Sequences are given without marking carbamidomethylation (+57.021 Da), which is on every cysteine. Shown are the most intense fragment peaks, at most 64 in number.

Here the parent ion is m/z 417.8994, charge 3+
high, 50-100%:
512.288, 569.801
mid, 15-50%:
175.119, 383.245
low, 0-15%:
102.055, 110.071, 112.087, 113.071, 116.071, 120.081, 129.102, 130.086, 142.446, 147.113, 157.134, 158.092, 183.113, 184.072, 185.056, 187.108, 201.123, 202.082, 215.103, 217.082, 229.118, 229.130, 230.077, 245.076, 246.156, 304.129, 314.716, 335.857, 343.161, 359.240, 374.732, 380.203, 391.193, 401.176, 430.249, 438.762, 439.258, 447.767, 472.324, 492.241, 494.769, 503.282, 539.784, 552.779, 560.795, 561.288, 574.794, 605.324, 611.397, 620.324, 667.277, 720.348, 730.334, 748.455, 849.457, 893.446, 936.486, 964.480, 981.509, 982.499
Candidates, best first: {"LDEEHRLIAR": "99%"}
Explained intensity: 74% | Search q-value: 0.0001 | Observed mass: 1250.676 Da | Order not fixed by the main ion series: none
Peak identities: imm(E) (102.055) | imm(H) (110.071) | imm(R-NH3) (112.087) | y1-NH3 (158.092) | y1 (175.119) | a2 (201.123) | int(DE-CO) (217.082) | b2 (229.118) | y2-NH3 (229.130) | int(DE) (245.076) | y2 (246.156) | y5++ (314.716) | y3 (359.240) | y6-NH3++ (374.732) | y9+++ (380.203) | y6++ (383.245) | y7-H2O++ (438.762) | y7-NH3++ (439.258) | y7++ (447.767) | y4 (472.324) | b8-H2O++ (494.769) | y8-H2O++ (503.282) | y8++ (512.288) | y9-H2O++ (560.795) | y9-NH3++ (561.288) | y9++ (569.801) | y5-NH3 (611.397) | y6-NH3 (748.455) | b7 (893.446)

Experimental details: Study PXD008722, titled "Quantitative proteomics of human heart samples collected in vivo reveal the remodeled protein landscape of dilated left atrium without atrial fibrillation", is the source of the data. The sample material stems from Homo sapiens. Experimental condition: material: right atrium biopsy; clinical group: mitral valve regurgitation; fraction: 8. Protease for the digest: trypsin. Instrument: Q Exactive; fragmentation: HCD.